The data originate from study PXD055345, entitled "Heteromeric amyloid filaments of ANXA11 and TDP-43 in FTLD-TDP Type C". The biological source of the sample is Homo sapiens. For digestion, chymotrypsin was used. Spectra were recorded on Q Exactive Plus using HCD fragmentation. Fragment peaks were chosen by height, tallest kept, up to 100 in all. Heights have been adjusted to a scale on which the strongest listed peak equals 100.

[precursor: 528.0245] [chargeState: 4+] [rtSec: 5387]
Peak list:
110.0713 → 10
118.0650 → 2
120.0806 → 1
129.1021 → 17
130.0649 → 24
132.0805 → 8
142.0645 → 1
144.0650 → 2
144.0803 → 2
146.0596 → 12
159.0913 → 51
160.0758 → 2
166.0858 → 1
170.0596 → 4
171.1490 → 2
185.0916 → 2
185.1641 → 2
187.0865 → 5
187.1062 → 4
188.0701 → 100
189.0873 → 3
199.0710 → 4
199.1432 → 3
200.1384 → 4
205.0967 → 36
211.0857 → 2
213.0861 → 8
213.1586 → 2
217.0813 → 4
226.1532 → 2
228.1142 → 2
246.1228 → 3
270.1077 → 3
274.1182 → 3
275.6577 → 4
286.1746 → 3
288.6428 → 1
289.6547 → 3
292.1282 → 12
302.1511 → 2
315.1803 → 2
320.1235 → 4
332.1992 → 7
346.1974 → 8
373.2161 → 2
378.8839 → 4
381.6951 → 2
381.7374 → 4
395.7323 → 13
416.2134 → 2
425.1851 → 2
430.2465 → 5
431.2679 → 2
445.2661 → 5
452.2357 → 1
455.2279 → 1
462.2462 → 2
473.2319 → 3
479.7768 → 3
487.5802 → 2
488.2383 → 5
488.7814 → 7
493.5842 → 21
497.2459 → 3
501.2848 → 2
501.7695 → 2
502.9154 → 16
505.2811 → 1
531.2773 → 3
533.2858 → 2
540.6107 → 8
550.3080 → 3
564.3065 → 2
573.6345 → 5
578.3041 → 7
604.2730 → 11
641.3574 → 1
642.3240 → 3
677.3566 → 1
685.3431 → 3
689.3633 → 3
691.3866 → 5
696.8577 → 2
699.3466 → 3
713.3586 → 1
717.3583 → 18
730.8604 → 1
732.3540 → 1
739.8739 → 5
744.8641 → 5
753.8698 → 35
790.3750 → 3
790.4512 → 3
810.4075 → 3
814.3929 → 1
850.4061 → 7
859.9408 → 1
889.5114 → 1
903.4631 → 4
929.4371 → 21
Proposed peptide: DTAKGMLPDPKNTHIVVSW
Chance of being right: 99%
Mods: none | Molecular formula: C94H149N25O28S | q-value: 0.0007 | Organism: Homo sapiens | Order taken from the database: D1-T2, A3-K4, P8-D9, P10-T13
Interpreted peaks: 110.0713 is H immonium, 159.0913 is W immonium, 171.1490 is int(VV-CO), 185.0916 is int(PD-CO), 185.1641 is int(IV-CO), 187.0865 is y1-H2O, 187.1062 is int(VS), 189.0873 is a2, 199.0710 is b2-H2O, 199.1432 is int(VV), 200.1384 is int(AK), 205.0967 is y1, 213.0861 is int(PD), 213.1586 is int(IV), 217.0813 is b2, 226.1532 is int(PK), 228.1142 is b5-H2O++, 270.1077 is b3-H2O, 274.1182 is y2-H2O, 286.1746 is int(VVS), 292.1282 is y2, 302.1511 is int(GML), 416.2134 is b4, 430.2465 is int(KGML), 455.2279 is b5-H2O, 473.2319 is b5, 502.9154 is b14+++, 540.6107 is b15+++, 573.6345 is b16+++, 578.3041 is int(PKNTH), 604.2730 is b6, 685.3431 is b13++, 689.3633 is a7, 691.3866 is int(PKNTHI), 699.3466 is b7-H2O, 717.3583 is b7, 744.8641 is b14-H2O++, 753.8698 is b14++, 810.4075 is b15++, 859.9408 is b16++, 929.4371 is b9